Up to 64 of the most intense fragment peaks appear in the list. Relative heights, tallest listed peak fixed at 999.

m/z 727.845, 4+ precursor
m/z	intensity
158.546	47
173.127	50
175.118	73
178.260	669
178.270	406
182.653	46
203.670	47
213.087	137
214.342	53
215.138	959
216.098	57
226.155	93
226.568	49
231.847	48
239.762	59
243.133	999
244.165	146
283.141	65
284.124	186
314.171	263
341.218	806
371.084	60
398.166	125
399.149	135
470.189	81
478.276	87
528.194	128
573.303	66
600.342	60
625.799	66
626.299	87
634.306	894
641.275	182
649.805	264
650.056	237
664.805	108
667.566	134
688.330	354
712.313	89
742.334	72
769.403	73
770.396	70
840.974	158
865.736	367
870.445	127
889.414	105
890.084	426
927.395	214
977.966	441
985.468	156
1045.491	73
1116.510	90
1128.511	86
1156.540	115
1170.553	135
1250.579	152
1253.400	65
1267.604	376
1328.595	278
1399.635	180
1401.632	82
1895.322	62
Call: LEAPDADELPKAEFDPGQDTYQHPPK, near certain, 99%
PTMs: none
Explained intensity: 64%
Backbone bonds with an ion: 13 of 25
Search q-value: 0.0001
Source protein: Aconitate hydratase, mitochondrial (ACO2, A0A2I3LLP0)
Position in protein: 491-516
Precursor neutral mass: 2907.351 Da
Stretches of unproven order: L1-E2, P4-A6, E8-L9, P10-D15, G17-Q18, Y21-Q22, P25-K26
What each peak is:
* 244.165 = y2 +PK
* 341.218 = y3 +P
* 478.276 = y4 +H
* 769.403 = y6 +YQ
* 870.445 = y7 +T
* 985.468 = y8 +D
* 1170.553 = y10 +GQ
* 1267.604 = y11 +P
* 634.306 = y11++
* 977.966 = y17++
* 1156.540 = y20++ +DEL
* 865.736 = y23+++ +PDA
* 889.414 = y24+++ +A
* 243.133 = b2 +LE
* 314.171 = b3 +A
* 712.313 = b7
* 226.155 = y2-H2O
* 1250.579 = y11-NH3
* 625.799 = y11-NH3++
* 215.138 = a2
* 213.087 = int. PD
* 283.141 = int. PGQ
* 284.124 = int. APD
* 398.166 = int. DPGQ
* 399.149 = int. PDAD
* 528.194 = int. PDADE
* 573.303 = int. PKAEF
* 641.275 = int. PDADEL
* 688.330 = int. PKAEFD
* 626.299 = y11-NH3++ isotope

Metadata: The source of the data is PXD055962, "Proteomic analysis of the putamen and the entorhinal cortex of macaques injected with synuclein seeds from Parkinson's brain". Putamen and entorhinal cortex patches lysed in RIPA; 5 µg protein short SDS-PAGE, in-gel trypsin digestion, peptide extraction; label-free LC-MS/MS on Orbitrap Fusion Lumos. Sample conditions: organism: Papio (baboon). enzyme=trypsin. Tandem mass spectra were obtained on Orbitrap Fusion Lumos by means of HCD fragmentation.